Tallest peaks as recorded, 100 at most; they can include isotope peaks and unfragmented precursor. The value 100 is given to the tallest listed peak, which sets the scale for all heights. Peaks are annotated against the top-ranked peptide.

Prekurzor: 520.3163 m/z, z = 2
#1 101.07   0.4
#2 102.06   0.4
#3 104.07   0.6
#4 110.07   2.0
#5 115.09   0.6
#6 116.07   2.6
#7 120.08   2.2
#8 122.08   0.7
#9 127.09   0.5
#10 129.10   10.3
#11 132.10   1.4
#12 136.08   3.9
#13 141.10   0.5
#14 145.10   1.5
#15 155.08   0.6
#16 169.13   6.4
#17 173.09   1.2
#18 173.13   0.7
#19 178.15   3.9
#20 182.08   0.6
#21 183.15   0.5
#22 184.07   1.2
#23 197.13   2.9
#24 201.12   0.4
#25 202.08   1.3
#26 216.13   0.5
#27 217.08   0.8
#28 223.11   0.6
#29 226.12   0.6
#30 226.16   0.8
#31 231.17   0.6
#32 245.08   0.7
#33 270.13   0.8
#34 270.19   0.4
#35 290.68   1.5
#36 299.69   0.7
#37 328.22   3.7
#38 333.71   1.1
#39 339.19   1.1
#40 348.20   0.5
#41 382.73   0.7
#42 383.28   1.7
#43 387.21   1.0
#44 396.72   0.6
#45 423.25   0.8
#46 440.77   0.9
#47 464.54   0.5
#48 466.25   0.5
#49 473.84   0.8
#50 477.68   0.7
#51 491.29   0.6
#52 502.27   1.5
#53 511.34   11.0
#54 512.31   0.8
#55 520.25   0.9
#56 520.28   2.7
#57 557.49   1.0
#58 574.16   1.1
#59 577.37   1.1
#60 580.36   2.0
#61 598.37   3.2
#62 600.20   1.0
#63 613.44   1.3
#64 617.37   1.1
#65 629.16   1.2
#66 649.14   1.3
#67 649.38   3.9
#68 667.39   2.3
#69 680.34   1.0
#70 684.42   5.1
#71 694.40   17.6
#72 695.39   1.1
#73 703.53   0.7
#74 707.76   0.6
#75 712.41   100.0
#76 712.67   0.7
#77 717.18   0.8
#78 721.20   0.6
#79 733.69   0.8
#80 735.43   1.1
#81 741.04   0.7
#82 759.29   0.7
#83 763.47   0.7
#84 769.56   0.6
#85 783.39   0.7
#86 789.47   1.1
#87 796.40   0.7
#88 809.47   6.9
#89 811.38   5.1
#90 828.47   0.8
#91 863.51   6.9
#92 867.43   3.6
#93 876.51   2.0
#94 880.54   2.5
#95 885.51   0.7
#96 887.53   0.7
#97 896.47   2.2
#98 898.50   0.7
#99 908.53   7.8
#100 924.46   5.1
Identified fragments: 101.07 [imm. Q]; 132.10 [y1+]; 169.13 [int(PV-CO)]; 184.07 [int(SN-H2O)]; 197.13 [int(PV)]; 202.08 [int(SN)]; 231.17 [y2+]; 270.19 [b2+]; 290.68 [b5-H2O++]; 299.69 [b5++]; 328.22 [y3+]; 348.20 [b6-NH3++]; 383.28 [b3+]; 396.72 [b7-NH3++]; 511.34 [b4+]; 580.36 [b5-H2O+]; 598.37 [b5+]; 684.42 [a6+]; 694.40 [b6-H2O+]; 695.39 [b6-NH3+]; 712.41 [b6+]; 809.47 [b7+]; 880.54 [a8+]; 908.53 [b8+]
Top candidate: RLLQSNPVL (confident, 99%)
Modifications: none; Calculated monoisotopic mass: 1038.6186 Da; Explained intensity: 63%; Bonds covered: 7 of 8; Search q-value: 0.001; Organism: Homo sapiens; Residues whose order the peaks leave open: R1-L2

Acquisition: The sample was sourced from Homo sapiens. Recorded for this sample: strain: HCT116; material: colon cancer cells. Peptides analyzed as is, no protease digest. Measurements were performed with Orbitrap Fusion Lumos as the instrument.